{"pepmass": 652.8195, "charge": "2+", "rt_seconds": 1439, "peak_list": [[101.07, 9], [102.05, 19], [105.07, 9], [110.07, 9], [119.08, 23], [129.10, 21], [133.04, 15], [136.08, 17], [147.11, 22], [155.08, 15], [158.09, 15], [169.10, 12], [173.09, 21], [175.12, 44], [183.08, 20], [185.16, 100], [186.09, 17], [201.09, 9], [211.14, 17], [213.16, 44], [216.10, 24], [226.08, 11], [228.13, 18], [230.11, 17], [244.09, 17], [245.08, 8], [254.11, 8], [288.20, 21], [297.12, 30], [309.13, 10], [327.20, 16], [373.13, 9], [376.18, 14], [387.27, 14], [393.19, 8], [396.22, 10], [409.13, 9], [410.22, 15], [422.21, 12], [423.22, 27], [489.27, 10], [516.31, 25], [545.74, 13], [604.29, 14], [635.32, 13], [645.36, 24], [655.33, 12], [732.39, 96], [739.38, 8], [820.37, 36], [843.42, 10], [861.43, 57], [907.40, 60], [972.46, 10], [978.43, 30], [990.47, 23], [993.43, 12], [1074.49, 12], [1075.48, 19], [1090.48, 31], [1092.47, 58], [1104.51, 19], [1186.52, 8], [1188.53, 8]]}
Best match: VLNASSEDLNDK
How sure: secure
Modifications: none
Precursor error: -0.9 ppm
Explained intensity: 33%
Source protein: Guanylate-binding protein 2-like (LOC116308679, A0A6P8JF70)
Precursor neutral mass: 1303.624 Da
Peak annotations:
a2+ 185.16
y8+ 907.40
y10+ 1092.47
b2+ 213.16
y7+ 820.37
y9+ 978.43
y1+ 147.11
y1-H2O+ 129.10
immonium E 102.05
b3+ 327.20
y3+ 376.18
y5+ 604.29
y4+ 489.27
y11-NH3+ 1188.53

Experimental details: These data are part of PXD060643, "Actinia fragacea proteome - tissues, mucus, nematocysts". The analysed material came from Actinia fragacea. Proteome survey of the sea anemone Actinia fragacea, comparing the venomous nematocyst extract with four tissues (acrorhagi, tentacles, mesenteric filaments, column) and mucus secretion. Nematocysts were isolated from pooled tentacles of specimen batches, and tissues and mucus were dissected from three specimens, to catalogue toxins, antimicrobial peptides and other bioactive proteins. The enzyme used for digestion was trypsin. What were the spectra measured on? Q Exactive HF.